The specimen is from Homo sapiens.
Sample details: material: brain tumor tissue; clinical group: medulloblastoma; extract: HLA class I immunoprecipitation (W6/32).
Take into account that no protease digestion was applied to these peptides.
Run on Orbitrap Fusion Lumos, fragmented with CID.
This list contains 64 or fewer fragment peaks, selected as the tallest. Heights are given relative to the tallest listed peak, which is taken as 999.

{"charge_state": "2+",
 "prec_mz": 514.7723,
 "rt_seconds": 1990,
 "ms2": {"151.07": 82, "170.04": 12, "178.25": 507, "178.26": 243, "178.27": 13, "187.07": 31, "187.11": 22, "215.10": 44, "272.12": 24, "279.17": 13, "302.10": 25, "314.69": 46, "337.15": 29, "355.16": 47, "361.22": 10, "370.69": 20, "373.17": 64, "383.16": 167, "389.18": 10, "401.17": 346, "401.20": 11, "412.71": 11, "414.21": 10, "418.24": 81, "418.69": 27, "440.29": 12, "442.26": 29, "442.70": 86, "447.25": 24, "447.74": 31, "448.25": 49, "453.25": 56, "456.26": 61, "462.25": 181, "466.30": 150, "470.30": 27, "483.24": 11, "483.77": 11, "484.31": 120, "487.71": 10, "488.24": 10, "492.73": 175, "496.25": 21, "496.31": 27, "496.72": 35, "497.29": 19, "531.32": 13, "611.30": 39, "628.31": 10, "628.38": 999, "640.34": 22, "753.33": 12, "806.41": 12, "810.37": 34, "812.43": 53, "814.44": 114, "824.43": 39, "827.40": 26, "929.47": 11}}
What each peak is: 361.22 = y3 +RVS, 418.24 = y4 +G, 531.32 = y5 +L, 628.38 = y6 +P, 314.69 = y6++, 814.44 = y8 +GE, 929.47 = y9 +D, 215.10 = b2 +VD, 272.12 = b3 +G, 401.17 = b4 +E, 611.30 = b6 +PL, 824.43 = b8 +GR, 412.71 = b8++, 462.25 = b9++ +V, 383.16 = b4-H2O, 806.41 = b8-H2O, 453.25 = b9-H2O++, 187.11 = a2, 373.17 = a4, 187.07 = GE internal, 302.10 = DGE internal
Top candidate: VDGEPLGRVS, secure
Chemical formula: C43H73N13O16
Calculated monoisotopic mass: 1027.5298 Da
Precursor mass error: +0.2 ppm
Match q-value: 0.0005
From protein: Peptidyl-prolyl cis-trans isomerase A (PPIA, P62937)
Protein's organism: Homo sapiens
Order not fixed by the main ion series: none